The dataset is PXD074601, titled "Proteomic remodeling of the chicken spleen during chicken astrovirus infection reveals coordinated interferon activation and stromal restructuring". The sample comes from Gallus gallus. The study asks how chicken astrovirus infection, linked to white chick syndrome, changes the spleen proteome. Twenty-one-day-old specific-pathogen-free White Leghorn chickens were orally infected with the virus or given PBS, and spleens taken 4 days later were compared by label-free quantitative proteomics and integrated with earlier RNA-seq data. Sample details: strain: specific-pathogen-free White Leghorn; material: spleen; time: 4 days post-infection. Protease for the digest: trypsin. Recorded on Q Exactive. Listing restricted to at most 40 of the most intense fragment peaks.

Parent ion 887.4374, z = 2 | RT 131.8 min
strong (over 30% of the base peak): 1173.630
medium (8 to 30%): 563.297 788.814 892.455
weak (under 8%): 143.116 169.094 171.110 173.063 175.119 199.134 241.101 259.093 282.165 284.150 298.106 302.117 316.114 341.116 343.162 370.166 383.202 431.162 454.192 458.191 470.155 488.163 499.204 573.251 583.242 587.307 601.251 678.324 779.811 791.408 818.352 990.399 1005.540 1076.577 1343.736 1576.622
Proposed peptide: GDEEGIPAITIDMSGLR, firm, 99%
Mods: none
Chemical formula: C74H124N20O28S
Error: -0.7 ppm
Share of listed intensity explained: 62%
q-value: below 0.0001
Source protein: Lymphocyte cytosolic protein 1 (LCP1, A0A8V0XLM7)
Organism: Gallus gallus
Residues whose order the peaks leave open: G1-E4, M13-L16
Fragment assignments: 175.12 y1 | 563.30 y5 | 678.32 y6 | 791.41 y7 | 892.46 y8 | 1005.54 y9 | 1076.58 y10 | 1173.63 y11 | 1343.74 y13 | 488.16 b5 | 601.25 b6 | 470.16 b5-18 | 573.25 a6 | 259.09 int. EE | 316.11 int. EEG